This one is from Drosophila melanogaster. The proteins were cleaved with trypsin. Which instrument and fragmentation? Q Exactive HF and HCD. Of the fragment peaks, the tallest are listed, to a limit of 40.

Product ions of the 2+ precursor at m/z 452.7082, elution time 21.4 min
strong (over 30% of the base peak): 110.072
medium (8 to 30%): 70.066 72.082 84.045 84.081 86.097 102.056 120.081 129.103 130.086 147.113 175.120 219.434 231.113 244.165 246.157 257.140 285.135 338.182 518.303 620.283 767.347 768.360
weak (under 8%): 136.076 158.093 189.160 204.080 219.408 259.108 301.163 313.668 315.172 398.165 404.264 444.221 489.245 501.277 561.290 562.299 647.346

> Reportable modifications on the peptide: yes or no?
No reportable modification.

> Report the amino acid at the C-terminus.
R = arginine.

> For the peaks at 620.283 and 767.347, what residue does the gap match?
Difference 147.064, in line with phenylalanine (F) (residue mass 147.068).

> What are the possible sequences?
#1 HFMNEAR (99%)

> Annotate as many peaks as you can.
| m/z | ion |
|---|---|
| 175.120 | y1+ |
| 246.157 | y2+ |
| 489.245 | y4+ |
| 620.283 | y5+ |
| 767.347 | y6+ |
| 285.135 | b2+ |
| 158.093 | y1-NH3+ |
| 398.165 | b3-H2O+ |
| 257.140 | a2+ |
| 84.045 | imm E-H2O |
| 102.056 | imm E |
| 110.072 | imm H |
| 120.081 | imm F |

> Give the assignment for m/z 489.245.
m/z 489.245 is y4+: the last 4 residues (NEAR), charge 1+.

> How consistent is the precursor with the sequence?
The deviation from the calculated m/z of 452.7083 is -0.3 ppm.

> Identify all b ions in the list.
b2.